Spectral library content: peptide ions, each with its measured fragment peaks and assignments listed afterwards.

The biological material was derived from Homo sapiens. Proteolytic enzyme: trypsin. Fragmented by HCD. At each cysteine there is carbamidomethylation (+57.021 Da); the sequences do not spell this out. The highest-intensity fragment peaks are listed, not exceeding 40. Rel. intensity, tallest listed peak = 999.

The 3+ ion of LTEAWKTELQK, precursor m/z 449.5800
110.072 143
120.081 244
129.103 582 y1-H2O
130.087 260 y1-NH3
136.076 103
142.123 167
147.113 415 y1
152.107 99
156.077 76
159.092 312 imm W
169.134 100
173.129 155
175.119 128
187.144 343 a2
197.129 97 b2-H2O
199.181 294
201.124 105
203.103 241
215.139 174 b2
219.150 117
227.176 118
231.098 366
255.146 84
258.146 121 y2-NH3
267.118 93
302.136 142 TEA internal
363.026 87
388.258 92 y3
389.254 80
486.285 76
500.286 93
582.338 185
583.339 274
618.346 288 y5
654.384 129
725.431 253
746.442 289 y6
771.437 999
932.523 144 y7
1003.560 109 y8
Confidence in the match: 90%

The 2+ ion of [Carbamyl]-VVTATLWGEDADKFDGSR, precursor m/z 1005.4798
115.087 359 a1
129.102 89
136.076 749
143.082 528 b1
147.113 90
159.092 192 imm W
166.790 87
173.092 79 TA internal
175.119 127 y1
242.150 788 b2
245.128 125
256.129 306 TAT-H2O internal
263.103 73 FD internal
274.140 149 TAT internal
319.173 999 y3
325.188 577 b3-H2O
343.198 389 b3
355.198 243
396.225 537 b4-H2O
414.235 160 b4
429.091 101
435.152 218
497.272 531 b5-H2O
515.281 77 b5
562.272 73
581.269 75 y5
588.229 87
610.353 76 b6-H2O
620.349 110
621.353 120
709.363 661 y6
824.390 92 y7
895.432 347 y8
1010.454 140 y9
1179.531 89
1196.520 578 y11
1382.607 146 y12
1383.607 151 y12 iso1
1496.683 81
1808.033 67
Confidence in the match: 99%

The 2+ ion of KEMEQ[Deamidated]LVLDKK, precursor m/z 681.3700
129.103 999 y1-H2O
130.087 121 y1-NH3
147.114 216 y1
195.115 63
222.125 42
226.120 169
240.135 175 b2-H2O
244.131 120 DK internal
257.199 123 y2-H2O
258.147 91 b2
260.199 67
261.092 72 EM internal
275.209 426 y2
322.178 155
390.135 82 EME internal
390.238 91 y3
395.206 128
397.258 81
421.246 81
423.205 193
500.323 122
503.220 70 MEQ[Deamidated]L internal
503.321 149 y4
508.292 194
536.286 257
583.358 72
602.287 67
602.389 68 y5
632.260 43
672.367 98 precursor-H2O^2
715.476 43 y6
760.365 69 b6
844.530 67 y7
859.431 175 b7
973.556 121 y8
1086.571 42
1087.540 208 b9
1104.600 252 y9
1215.640 116 b10
1233.640 183 y10
Confidence in the match: 90%